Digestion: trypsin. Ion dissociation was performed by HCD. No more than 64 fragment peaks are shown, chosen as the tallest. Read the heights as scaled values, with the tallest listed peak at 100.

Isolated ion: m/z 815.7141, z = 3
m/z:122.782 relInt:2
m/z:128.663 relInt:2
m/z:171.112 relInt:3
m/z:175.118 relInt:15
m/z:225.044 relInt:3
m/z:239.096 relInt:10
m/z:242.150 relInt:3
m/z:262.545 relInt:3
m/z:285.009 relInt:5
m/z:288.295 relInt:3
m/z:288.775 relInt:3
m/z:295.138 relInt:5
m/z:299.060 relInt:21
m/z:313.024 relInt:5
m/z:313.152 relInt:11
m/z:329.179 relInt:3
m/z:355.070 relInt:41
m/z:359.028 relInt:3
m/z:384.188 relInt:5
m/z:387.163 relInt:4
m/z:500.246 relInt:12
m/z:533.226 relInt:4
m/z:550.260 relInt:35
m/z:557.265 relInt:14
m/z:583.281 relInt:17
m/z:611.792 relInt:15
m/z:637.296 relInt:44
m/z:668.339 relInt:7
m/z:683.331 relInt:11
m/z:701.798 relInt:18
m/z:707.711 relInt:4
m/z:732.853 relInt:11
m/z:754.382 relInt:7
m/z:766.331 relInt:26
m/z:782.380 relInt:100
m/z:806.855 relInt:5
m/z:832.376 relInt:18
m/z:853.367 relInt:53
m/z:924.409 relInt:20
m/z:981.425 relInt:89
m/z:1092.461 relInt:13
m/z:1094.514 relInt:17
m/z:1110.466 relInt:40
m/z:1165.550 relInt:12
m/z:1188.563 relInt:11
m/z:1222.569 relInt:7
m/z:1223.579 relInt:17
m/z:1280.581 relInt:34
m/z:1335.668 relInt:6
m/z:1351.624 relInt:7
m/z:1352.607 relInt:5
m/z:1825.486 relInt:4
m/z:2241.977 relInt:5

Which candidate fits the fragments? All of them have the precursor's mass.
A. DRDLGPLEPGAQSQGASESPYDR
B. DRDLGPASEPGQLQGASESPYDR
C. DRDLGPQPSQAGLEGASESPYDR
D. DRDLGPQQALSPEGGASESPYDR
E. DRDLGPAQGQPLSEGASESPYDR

It's C: DRDLGPQPSQAGLEGASESPYDR.

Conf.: confident
Peak assignments: b7 at 782.380; y9 at 981.425; y7 at 853.367; y5 at 637.296; y10 at 1110.466; y4 at 550.260; y12 at 1280.581; y6 at 766.331; y8 at 924.409; y16 2+ at 832.376; b10 at 1094.514; b11 2+ at 583.281; y1 at 175.118; b12 2+ at 611.792; b5 at 557.265; y10-H2O at 1092.461; b4 at 500.246; b11 at 1165.550; internal QPS at 313.152; b14 2+ at 732.853; b12 at 1222.569; b13 2+ at 668.339; a7 at 754.382; y13 at 1351.624; b13 at 1335.668; internal QPS-H2O at 295.138; internal PSQA at 384.188; y4-NH3 at 533.226; b3 at 387.163; internal AGL at 242.150; internal LG at 171.112